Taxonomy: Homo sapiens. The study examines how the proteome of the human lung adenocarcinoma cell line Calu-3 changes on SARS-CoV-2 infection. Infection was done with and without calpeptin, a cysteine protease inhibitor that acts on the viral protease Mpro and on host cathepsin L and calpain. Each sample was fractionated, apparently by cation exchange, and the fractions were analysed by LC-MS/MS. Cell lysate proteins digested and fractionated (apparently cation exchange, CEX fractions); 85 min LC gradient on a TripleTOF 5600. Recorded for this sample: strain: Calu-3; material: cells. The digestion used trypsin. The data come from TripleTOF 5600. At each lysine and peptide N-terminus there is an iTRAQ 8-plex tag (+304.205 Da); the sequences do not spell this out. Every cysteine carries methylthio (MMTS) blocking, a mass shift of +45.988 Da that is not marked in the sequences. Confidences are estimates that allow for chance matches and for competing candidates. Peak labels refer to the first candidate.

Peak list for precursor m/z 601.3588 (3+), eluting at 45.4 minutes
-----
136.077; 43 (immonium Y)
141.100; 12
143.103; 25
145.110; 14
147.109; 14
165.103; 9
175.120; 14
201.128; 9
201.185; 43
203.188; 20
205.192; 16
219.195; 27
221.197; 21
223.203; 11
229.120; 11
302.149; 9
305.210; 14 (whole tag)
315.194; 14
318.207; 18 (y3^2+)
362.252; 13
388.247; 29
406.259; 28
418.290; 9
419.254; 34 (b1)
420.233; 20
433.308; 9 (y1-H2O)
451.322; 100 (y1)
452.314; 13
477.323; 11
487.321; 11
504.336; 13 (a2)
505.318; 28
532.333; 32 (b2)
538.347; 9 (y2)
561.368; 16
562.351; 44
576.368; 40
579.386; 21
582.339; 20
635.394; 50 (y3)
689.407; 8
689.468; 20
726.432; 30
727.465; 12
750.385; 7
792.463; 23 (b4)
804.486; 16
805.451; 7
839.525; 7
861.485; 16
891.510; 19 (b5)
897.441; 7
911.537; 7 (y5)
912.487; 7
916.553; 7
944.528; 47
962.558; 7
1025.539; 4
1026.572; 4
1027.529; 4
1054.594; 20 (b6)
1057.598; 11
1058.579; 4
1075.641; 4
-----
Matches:
1. NLPYVYIPSK	99%
Modified residues: only the fixed ones
Chemical formula: C72[13C]14H136N18[15N]2O21
Theoretical neutral mass: 1801.0599 Da
Precursor error: -3.0 ppm
Share of listed intensity explained: 33%
Cleavages seen: 8 of 9
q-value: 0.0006
Protein match: H/ACA ribonucleoprotein complex subunit 2 (NHP2, Q9NX24)
Residues: 102-111
Observed mass: 1801.055 Da